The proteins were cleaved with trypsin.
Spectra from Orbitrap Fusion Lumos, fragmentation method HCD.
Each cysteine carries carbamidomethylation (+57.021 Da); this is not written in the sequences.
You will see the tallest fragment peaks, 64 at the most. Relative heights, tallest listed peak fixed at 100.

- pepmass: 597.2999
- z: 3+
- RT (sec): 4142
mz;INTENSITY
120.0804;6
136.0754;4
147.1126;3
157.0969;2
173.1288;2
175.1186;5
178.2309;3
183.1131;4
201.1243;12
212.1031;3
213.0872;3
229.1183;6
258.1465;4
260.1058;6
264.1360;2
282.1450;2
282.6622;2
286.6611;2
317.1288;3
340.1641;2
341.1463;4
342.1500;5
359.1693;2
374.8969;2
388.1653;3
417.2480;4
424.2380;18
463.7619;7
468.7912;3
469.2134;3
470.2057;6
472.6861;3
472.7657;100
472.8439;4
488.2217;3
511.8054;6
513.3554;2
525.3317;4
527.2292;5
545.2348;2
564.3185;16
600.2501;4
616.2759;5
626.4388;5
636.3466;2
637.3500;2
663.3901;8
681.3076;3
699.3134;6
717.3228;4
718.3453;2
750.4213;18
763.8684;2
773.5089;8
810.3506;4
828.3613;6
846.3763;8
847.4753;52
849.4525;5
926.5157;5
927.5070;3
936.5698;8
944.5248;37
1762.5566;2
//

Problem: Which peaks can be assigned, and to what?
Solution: y1 at 175.1186 | y3 at 417.2480 | y4 at 564.3185 | y4²⁺ at 282.6622 | y5 at 663.3901 | y6 at 750.4213 | y7 at 847.4753 | y7²⁺ at 424.2380 | y8 at 944.5248 | y8²⁺ at 472.7657 | b2 at 229.1183 | b4 at 488.2217 | b5 at 545.2348 | b6 at 616.2759 | b7 at 717.3228 | b8 at 846.3763 | y8-H2O at 926.5157 | y8-NH3 at 927.5070 | y8-H2O²⁺ at 463.7619 | b3-H2O at 342.1500 | b4-H2O at 470.2057 | b5-H2O at 527.2292 | b7-H2O at 699.3134 | b8-H2O at 828.3613 | a2 at 201.1243 | internal-MQ at 260.1058 | internal-PPS-H2O at 264.1360 | internal-PPS at 282.1450 | internal-MQG at 317.1288 | internal-MQGA at 388.1653 | imm F at 120.0804

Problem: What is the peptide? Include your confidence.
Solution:
  EVMQGATEPPSVFLER - very high

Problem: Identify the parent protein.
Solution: LOC72520 protein (LOC72520, Q811J2), residues 404 to 419.

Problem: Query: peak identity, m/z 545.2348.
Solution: At m/z 545.2348 the ion is b5, which denotes the first 5 residues (EVMQG), charge 1+.

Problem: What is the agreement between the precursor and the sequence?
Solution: Theoretical m/z = 597.2978, thus error = +3.5 ppm.